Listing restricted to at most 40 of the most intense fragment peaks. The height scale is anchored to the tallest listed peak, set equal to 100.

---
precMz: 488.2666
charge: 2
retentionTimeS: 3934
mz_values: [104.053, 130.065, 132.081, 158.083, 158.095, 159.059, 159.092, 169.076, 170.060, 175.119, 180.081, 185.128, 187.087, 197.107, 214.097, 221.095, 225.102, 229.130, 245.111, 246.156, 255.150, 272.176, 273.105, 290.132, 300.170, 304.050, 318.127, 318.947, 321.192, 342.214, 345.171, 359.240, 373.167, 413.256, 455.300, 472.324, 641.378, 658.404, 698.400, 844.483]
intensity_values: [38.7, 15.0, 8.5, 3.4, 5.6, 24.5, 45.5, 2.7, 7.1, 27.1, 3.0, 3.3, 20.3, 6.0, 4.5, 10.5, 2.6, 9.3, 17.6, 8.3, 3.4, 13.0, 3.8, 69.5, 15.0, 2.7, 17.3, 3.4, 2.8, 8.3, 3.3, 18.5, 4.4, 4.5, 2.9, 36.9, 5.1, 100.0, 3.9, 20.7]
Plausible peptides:
1. MWWLLAR: 0.99
Mods: none
Molecular formula: C48H70N12O8S
Calculated mass: 974.5160 Da
Precursor mass error: +2.7 ppm
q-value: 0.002
Observed mass: 974.519 Da
Fragment matches:
  175.119 y1
  246.156 y2
  359.240 y3
  472.324 y4
  658.404 y5
  844.483 y6
  318.127 b2
  158.095 y1-NH3
  229.130 y2-NH3
  342.214 y3-NH3
  455.300 y4-NH3
  641.378 y5-NH3
  321.192 y5-NH3 2+
  290.132 a2
  185.128 LA internal
  272.176 WL-CO internal
  300.170 WL internal
  345.171 WW-CO internal
  373.167 WW internal
  413.256 WLL internal
  104.053 M immonium
  159.092 W immonium

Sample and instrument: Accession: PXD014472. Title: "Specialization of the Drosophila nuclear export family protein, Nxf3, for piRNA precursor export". Taxon: Drosophila melanogaster. Experimental condition: strain: w1118; material: ovary; genotype: wild type (control); time: 3-5 days old; treatment: Nxf3 immunoprecipitation; extract: anti-Nxf3 immunoprecipitate, on-bead trypsin digest. Protein cleavage by trypsin. Run on Q Exactive HF, fragmented with HCD.